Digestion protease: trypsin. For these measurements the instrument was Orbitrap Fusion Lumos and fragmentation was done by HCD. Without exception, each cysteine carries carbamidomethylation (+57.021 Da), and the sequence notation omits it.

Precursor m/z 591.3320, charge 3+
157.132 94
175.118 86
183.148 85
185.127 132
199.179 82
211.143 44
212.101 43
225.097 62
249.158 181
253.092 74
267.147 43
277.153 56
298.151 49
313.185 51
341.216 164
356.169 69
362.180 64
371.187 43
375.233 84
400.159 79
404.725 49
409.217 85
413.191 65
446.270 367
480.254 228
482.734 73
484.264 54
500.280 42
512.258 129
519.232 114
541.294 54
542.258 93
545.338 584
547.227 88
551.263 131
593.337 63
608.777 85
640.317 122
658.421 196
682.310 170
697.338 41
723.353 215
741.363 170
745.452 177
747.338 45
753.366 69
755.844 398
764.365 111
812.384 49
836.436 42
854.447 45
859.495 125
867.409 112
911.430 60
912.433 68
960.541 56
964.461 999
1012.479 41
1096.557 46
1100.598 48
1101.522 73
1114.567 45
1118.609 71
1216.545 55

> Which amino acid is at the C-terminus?
That is arginine (R).

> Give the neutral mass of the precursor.
1770.974 Da, obtained as 3 × (m/z − 1.00728).

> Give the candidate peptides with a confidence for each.
1. LAAGIDLGTTNSLVATVR (firm)

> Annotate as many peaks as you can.
| m/z | ion |
|---|---|
| 175.118 | y1 |
| 375.233 | y3 |
| 446.270 | y4 |
| 545.338 | y5 |
| 658.421 | y6 |
| 745.452 | y7 |
| 859.495 | y8 |
| 960.541 | y9 |
| 1118.609 | y11 |
| 185.127 | b2 |
| 313.185 | b4 |
| 541.294 | b6 |
| 1114.567 | b12 |
| 1100.598 | y11-H2O |
| 1096.557 | b12-H2O |
| 157.132 | a2 |

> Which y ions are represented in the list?
y1, y3, y4, y5, y6, y7, y8, y9 and y11.